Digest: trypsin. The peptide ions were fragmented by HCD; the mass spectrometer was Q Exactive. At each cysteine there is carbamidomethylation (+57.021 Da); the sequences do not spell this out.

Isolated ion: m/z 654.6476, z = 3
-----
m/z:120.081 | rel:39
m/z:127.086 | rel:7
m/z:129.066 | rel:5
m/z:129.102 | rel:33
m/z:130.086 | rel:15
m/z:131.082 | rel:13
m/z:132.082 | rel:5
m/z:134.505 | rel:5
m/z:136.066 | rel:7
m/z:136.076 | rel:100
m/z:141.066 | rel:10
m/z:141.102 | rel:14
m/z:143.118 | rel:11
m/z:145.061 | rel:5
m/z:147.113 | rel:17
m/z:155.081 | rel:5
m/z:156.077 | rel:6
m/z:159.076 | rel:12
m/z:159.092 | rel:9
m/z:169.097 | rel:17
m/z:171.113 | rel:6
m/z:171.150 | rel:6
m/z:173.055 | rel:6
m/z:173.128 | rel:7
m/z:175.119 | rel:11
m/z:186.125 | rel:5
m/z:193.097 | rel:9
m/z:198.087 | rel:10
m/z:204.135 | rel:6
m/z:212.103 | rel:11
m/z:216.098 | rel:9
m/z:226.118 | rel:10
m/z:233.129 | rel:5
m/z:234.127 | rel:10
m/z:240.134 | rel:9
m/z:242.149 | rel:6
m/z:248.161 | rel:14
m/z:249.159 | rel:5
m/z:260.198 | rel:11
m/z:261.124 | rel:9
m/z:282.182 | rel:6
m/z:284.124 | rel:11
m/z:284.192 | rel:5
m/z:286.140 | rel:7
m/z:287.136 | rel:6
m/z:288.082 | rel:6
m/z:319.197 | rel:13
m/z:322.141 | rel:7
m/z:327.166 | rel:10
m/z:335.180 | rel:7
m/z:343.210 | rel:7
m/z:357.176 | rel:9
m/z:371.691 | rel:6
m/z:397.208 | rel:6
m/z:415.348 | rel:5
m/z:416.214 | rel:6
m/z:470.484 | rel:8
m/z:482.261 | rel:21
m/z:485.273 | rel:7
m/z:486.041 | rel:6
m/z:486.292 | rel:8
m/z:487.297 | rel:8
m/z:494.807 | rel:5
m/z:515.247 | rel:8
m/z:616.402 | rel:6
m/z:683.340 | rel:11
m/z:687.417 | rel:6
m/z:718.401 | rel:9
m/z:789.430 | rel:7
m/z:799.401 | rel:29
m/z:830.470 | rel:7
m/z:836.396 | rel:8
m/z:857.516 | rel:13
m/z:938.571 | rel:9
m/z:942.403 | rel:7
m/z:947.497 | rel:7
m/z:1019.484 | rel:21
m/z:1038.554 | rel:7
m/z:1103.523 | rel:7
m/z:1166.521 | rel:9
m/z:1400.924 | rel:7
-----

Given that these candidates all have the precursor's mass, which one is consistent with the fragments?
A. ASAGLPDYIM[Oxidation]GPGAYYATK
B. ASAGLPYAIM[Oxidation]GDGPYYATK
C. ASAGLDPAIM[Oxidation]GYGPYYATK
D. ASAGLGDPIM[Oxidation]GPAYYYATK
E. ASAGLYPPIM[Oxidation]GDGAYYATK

Answer: C
The counts of b and y ions that match are 6 for A, 8 for B, 12 for C, 6 for D and 6 for E.

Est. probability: 99%
Interpreted peaks:
y1: 147.113
y2: 248.161
y3: 319.197
y4: 482.261
y6^2: 371.691
y7: 799.401
y9: 1019.484
y10: 1166.521
b2: 159.076
b4: 287.136
b6: 515.247
b8: 683.340
y1-H2O: 129.102
y1-NH3: 130.086
b2-H2O: 141.066
b3-H2O: 212.103
a2: 131.082
internal-SAG-H2O: 198.087
internal-SAG: 216.098
internal-AGL: 242.149
internal-PAI: 282.182
internal-DPA: 284.124
internal-GLD: 286.140
internal-AGLD: 357.176
internal-LDPA: 397.208
imm(Y): 136.076